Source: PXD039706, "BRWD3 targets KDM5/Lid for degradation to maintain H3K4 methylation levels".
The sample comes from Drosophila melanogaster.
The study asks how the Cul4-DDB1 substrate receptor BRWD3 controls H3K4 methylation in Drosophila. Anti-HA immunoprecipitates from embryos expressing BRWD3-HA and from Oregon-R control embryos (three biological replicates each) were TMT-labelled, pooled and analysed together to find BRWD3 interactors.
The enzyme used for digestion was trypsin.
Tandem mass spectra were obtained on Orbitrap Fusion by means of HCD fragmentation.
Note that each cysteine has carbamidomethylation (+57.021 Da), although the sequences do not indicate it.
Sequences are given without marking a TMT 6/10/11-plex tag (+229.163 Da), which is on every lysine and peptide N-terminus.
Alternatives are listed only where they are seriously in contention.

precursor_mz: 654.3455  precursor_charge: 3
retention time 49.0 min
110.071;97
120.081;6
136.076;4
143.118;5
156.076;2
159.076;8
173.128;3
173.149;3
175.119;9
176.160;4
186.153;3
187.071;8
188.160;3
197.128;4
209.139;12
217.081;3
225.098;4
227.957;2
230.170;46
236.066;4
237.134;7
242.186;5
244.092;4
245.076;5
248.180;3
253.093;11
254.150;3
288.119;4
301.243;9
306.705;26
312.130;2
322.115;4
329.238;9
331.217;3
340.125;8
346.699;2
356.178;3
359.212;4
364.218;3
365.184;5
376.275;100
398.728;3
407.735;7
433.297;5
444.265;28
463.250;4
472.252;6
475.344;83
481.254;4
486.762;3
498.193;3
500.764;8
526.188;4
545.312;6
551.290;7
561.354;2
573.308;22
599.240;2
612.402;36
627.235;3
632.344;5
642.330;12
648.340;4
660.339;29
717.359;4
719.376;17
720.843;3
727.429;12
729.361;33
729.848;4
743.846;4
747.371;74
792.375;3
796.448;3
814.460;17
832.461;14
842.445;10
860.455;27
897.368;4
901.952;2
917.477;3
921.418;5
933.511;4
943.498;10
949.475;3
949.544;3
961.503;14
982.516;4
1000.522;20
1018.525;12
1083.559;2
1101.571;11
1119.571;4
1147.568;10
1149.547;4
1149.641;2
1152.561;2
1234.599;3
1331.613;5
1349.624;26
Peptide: VDESSLTGESDHVK (near certain)
Molecular formula: C77[13C]8H139N19[15N]2O31 | Precursor mass error: -0.4 ppm | Share of listed intensity explained: 86% | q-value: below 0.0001 | Observed mass: 1960.015 Da | Residues whose order the peaks leave open: none
Ion assignments:
376.275: y1
110.071: imm(H)
475.344: y2
747.371: b5
230.170: tag ion
612.402: y3
729.361: b5-18
660.339: b4
444.265: b2
860.455: b6
306.705: y3^2+
1349.624: b11
573.308: b3
1000.522: y7
719.376: a5
814.460: y5
832.461: a6
961.503: b7
1018.525: b8
727.429: y4
642.330: b4-18
209.139: int HV-28
1101.571: y8
253.093: int DH
943.498: y6
842.445: b6-18
1147.568: b9
329.238: b1
301.243: a1
187.071: int GE
340.125: int SDH
159.076: int TG
500.764: y7^2+
237.134: int HV
551.290: y8^2+
407.735: y5^2+
472.252: y6^2+
545.312: a3
632.344: a4
1331.613: b11-18
245.076: int DE
322.115: int SDH-18
463.250: y6-18^2+
225.098: int DH-28
982.516: y7-18
648.340: parent-18^3+
288.119: int TGE
743.846: b12^2+
1119.571: a9
933.511: a7
398.728: y5-18^2+
1234.599: b10
796.448: y5-18
217.081: int ES
364.218: y4^2+
1083.559: y8-18